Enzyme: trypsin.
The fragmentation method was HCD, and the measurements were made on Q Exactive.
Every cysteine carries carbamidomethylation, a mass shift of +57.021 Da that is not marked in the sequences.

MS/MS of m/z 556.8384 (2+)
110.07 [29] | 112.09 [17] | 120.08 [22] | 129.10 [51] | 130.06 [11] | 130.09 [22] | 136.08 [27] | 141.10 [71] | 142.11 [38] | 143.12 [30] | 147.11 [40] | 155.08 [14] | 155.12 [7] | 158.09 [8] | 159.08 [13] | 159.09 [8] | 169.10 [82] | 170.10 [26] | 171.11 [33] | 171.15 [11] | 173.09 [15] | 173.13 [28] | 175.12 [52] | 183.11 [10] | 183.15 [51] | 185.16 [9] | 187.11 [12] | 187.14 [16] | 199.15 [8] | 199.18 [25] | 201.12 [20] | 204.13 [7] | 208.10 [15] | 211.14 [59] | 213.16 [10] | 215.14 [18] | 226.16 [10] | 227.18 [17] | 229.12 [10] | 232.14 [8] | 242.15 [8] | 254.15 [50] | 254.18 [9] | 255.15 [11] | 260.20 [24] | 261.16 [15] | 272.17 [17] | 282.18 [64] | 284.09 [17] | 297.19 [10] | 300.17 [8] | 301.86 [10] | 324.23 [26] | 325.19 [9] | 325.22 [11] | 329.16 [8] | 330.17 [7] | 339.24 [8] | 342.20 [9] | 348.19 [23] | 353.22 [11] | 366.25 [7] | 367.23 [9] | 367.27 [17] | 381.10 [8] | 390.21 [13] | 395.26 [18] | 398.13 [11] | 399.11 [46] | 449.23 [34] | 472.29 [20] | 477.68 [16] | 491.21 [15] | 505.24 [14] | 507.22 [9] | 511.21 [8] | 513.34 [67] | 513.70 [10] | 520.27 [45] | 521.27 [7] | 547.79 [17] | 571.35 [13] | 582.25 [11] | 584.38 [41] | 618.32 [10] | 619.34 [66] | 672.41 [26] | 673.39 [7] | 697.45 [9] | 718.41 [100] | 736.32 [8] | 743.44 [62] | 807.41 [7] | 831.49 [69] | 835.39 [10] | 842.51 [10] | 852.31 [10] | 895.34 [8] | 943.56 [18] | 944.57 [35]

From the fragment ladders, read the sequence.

The precursor's neutral mass is 1111.662 Da, given m/z 556.8384 and charge 2+.

The y ladder begins at 19.018 (water plus a proton) and is read from the C-terminus:
y1 147.11: +128.09 = K
y2 204.13: +57.02 = G
y3 261.16: +57.03 = G
y4 348.19: +87.03 = S
y5 449.23: +101.04 = T
y6 520.27: +71.04 = A
y7 619.34: +99.07 = V
y8 718.41: +99.07 = V
y9 831.49: +113.08 = L/I
y10 944.57: +113.08 = L/I
Whole peptide (MH+) minus the last y ion: 168.10 = possibly A + P (order not shown)

b ladder, read from the N-terminal end, beginning with a proton (1.007):
b2 169.10: +168.09 = possibly A + P (order not shown)
b3 282.18: +113.08 = L/I
b4 395.26: +113.08 = L/I

Putting the steps together: <gap 168.09>LLVVATSGGK. This is not a full sequence. L stands for leucine or isoleucine, which have the same mass.

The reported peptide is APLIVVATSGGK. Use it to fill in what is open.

AP weighs 168.090, for the gap of 168.09.
Whole peptide: calculated 1111.660 Da, measured 1111.662.

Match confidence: very strong
Peaks accounted for: 129.10 y1-H2O; 130.09 y1-NH3; 141.10 a2; 147.11 y1; 169.10 b2; 187.11 y2-NH3; 204.13 y2; 261.16 y3; 282.18 b3; 324.23 internal-PLI; 348.19 y4; 367.27 a4; 395.26 b4; 449.23 y5; 520.27 y6; 619.34 y7; 718.41 y8; 831.49 y9; 944.57 y10